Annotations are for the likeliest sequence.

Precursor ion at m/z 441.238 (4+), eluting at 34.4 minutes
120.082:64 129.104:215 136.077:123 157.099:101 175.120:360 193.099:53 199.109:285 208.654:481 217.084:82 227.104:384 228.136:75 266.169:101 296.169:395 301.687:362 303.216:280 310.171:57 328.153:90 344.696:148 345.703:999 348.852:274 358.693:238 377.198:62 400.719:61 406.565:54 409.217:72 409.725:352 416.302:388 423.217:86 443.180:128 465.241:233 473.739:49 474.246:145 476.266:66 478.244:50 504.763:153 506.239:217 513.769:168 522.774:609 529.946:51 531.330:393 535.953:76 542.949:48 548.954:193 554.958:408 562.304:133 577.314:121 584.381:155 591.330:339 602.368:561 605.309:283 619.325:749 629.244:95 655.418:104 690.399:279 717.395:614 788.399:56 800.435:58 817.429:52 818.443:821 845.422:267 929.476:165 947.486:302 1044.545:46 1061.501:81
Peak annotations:
ion	m/z
a2	129.104
immonium Y	136.077
b2	157.099
y1	175.120
int(PE-CO)	199.109
y3(2+)	208.654
int(TD)	217.084
int(PE)	227.104
y4(2+)	266.169
y5(2+)	301.687
y2	303.216
int(PET)	328.153
y9(3+)	348.852
int(GYR)	377.198
y7-H2O(2+)	400.719
y7(2+)	409.725
y3	416.302
int(PETD)	443.180
y8-H2O(2+)	465.241
y8(2+)	474.246
b4	476.266
int(GYRE)	506.239
y9-H2O(2+)	513.769
y9(2+)	522.774
b14(3+)	529.946
y4	531.330
y13(3+)	535.953
y14(3+)	554.958
int(YREL)	562.304
a5	577.314
y5	602.368
b5	605.309
int(PETDAD)	629.244
y6	717.395
y7-H2O	800.435
y7	818.443
y8-H2O	929.476
y8	947.486
y9	1044.545
Rank 1: VGYRELPETDADLKR
Probability: 0.99
Modified residues: none | Molecular formula: C76H124N22O26 | Theoretical neutral mass: 1760.9057 Da | Stretches of unproven order: Y3-R4

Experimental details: Sample origin: Homo sapiens. Spectra were acquired by HCD fragmentation.